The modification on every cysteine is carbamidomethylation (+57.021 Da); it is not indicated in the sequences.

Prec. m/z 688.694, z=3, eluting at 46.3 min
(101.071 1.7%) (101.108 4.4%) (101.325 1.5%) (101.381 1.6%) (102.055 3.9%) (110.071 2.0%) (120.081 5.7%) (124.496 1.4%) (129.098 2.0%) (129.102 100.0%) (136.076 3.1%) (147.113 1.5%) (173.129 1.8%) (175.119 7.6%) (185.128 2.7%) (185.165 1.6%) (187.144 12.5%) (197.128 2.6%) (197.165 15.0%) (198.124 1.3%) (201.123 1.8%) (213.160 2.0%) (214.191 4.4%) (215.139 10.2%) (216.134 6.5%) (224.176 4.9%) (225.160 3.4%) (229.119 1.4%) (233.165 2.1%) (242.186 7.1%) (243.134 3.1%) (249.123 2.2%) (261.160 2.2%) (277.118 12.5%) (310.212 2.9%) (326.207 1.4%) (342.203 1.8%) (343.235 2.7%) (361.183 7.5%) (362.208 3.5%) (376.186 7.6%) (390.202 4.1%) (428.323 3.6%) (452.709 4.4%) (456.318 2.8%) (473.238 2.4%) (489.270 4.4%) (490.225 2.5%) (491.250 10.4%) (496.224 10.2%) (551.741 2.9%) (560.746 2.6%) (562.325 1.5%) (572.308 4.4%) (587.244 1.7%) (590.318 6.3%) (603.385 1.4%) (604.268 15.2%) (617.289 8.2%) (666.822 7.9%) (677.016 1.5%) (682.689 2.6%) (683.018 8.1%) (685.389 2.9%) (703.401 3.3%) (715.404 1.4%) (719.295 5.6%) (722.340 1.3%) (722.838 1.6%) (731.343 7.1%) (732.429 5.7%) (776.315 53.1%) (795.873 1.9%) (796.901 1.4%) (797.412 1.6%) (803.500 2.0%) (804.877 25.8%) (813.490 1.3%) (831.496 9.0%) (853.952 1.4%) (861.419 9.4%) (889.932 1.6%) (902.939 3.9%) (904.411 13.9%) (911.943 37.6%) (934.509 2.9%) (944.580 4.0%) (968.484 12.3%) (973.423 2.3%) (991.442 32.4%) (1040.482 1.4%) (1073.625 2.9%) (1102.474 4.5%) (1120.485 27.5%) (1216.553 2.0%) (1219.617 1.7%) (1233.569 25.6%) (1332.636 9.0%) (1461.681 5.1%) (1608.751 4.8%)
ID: KITIFEVLESKGDNEGER [99%]
Modifications: none
Theoretical neutral mass: 2063.0535 Da
Intensity explained: 76%
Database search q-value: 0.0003
Protein match: Bone morphogenetic protein 10 (BMP10, O95393)
Position in protein: 164-181
Protein's organism: Homo sapiens
Observed mass: 2063.060 Da
Peak assignments:
- 175.12: y(1)
- 361.18: y(3)
- 490.23: y(4)
- 604.27: y(5)
- 719.30: y(6)
- 776.32: y(7)
- 904.41: y(8)
- 452.71: y(8) 2+
- 991.44: y(9)
- 496.22: y(9) 2+
- 1120.49: y(10)
- 560.75: y(10) 2+
- 1233.57: y(11)
- 617.29: y(11) 2+
- 1332.64: y(12)
- 666.82: y(12) 2+
- 1461.68: y(13)
- 731.34: y(13) 2+
- 1608.75: y(14)
- 804.88: y(14) 2+
- 861.42: y(15) 2+
- 911.94: y(16) 2+
- 968.48: y(17) 2+
- 242.19: b(2)
- 343.24: b(3)
- 456.32: b(4)
- 603.39: b(5)
- 732.43: b(6)
- 831.50: b(7)
- 944.58: b(8)
- 1073.63: b(9)
- 587.24: y(5)-NH3
- 973.42: y(9)-H2O
- 1102.47: y(10)-H2O
- 551.74: y(10)-H2O 2+
- 1216.55: y(11)-NH3
- 722.34: y(13)-H2O 2+
- 795.87: y(14)-H2O 2+
- 902.94: y(16)-H2O 2+
- 224.18: b(2)-H2O
- 225.16: b(2)-NH3
- 326.21: b(3)-NH3
- 715.40: b(6)-NH3
- 813.49: b(7)-H2O
- 101.11: a(1)
- 214.19: a(2)
- 428.32: a(4)
- 803.50: a(7)
- 682.69: parent-H2O 3+
- 683.02: parent-NH3 3+
- 185.17: internal-VL-CO
- 187.14: internal-IT-CO
- 197.13: internal-IT-H2O
- 198.12: internal-SK-H2O
- 201.12: internal-EV-CO
- 213.16: internal-VL
- 215.14: internal-IT
- 216.13: internal-SK
- 229.12: internal-EV
- 233.17: internal-IF-CO
- 243.13: internal-LE
- 249.12: internal-FE-CO
- 261.16: internal-IF
- 277.12: internal-FE
- 342.20: internal-EVL
- 362.21: internal-TIF
- 376.19: internal-FEV
- 390.20: internal-IFE
- 489.27: internal-IFEV
- 491.25: internal-TIFE
- 102.06: E immonium
- 120.08: F immonium
- 722.84: y(13)-H2O 2+ M+1

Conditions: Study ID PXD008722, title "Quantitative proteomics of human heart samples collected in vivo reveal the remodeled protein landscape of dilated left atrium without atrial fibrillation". Taxon: Homo sapiens. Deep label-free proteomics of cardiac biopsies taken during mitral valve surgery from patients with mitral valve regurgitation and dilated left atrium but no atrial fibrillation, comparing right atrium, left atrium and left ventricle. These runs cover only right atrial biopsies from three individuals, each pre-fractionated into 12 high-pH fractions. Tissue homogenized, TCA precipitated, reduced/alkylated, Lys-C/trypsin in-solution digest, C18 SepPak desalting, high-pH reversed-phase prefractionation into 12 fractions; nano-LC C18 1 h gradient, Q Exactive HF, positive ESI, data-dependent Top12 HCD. Conditions of this sample: material: right atrium biopsy; clinical group: mitral valve regurgitation; fraction: 10. Protease for the digest: trypsin. Acquired with HCD fragmentation.